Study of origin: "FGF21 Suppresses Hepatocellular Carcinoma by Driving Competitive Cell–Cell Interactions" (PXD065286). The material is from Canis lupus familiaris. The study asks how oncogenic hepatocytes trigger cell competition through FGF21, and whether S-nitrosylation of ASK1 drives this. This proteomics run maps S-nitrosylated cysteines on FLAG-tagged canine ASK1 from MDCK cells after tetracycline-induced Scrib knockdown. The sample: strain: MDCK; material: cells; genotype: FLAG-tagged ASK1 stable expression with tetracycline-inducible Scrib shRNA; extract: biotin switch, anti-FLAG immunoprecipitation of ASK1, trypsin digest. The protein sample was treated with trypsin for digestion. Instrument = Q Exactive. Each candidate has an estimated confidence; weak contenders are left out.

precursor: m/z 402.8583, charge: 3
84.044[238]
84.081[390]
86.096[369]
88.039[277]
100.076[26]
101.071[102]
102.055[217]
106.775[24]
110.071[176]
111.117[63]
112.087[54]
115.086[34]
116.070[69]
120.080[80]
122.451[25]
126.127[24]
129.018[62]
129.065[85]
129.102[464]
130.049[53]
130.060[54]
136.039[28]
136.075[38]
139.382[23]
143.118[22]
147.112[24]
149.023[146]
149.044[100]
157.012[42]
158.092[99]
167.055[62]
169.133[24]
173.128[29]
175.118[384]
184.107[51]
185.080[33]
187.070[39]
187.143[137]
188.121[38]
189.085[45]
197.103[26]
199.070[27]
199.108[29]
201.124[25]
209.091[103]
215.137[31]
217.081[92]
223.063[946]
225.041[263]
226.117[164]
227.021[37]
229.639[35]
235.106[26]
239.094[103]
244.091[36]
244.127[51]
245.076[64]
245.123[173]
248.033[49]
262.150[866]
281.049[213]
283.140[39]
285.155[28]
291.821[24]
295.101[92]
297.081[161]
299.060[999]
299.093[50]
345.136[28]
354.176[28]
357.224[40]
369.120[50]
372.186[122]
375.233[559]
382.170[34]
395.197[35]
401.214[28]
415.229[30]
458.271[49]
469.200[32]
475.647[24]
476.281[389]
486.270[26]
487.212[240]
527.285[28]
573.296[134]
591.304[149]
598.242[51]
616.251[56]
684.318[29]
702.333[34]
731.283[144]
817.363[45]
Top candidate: DKGADEDTISR
Match probability: 0.99
Mods: none
Organism: Canis lupus
Order not fixed by the main ion series: D1-K2, G3-A4
Explained peaks: 262.150 y2 | 375.233 y3 | 84.081 imm K-NH3 | 476.281 y4 | 175.118 y1 | 86.096 imm L/I | 88.039 a1 | 487.212 b5 | 84.044 imm E-H2O | 102.055 imm E | 245.123 y2-NH3 | 226.117 b2-H2O | 591.304 y5 | 731.283 b7 | 187.143 internal TI-CO | 573.296 y5-H2O | 372.186 b4 | 101.071 internal GA-CO | 158.092 y1-NH3 | 217.081 internal DT | 129.065 internal GA | 245.076 internal DE | 616.251 b6 | 112.087 imm R-NH3 | 244.127 b2 | 598.242 b6-H2O | 458.271 y4-H2O | 817.363 y7-H2O | 189.085 internal DT-CO | 357.224 y3-H2O | 187.070 internal AD | 283.140 b3-H2O | 188.121 y3²⁺ | 244.091 internal GAD | 229.639 y4-H2O²⁺ | 702.333 y6-H2O | 469.200 b5-H2O | 215.137 internal TI | 173.128 internal IS-CO | 354.176 b4-H2O | 199.070 internal DT-H2O | 235.106 b5-H2O²⁺ | 201.124 internal IS